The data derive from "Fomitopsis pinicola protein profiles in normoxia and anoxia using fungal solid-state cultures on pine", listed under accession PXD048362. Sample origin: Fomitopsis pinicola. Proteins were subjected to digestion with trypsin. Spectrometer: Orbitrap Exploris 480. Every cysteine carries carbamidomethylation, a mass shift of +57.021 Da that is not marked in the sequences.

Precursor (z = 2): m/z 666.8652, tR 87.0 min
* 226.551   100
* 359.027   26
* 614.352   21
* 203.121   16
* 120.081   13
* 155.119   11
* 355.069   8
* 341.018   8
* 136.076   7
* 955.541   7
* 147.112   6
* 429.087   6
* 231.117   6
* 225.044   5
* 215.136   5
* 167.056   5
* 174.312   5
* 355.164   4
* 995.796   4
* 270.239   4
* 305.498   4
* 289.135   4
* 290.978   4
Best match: VMFDLLPQELK
Estimated probability: 0.90
Chemical formula: C62H101N13O17S
Error: -0.0 ppm
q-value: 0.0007
Neutral mass: 1331.716 Da
Stretches of unproven order: V1-M2, D4-L6, P7-L10
Identified fragments: y1 147.112, y5 614.352, y8 955.541, b2 231.117, a2 203.121, internal-PQE 355.164, F immonium 120.081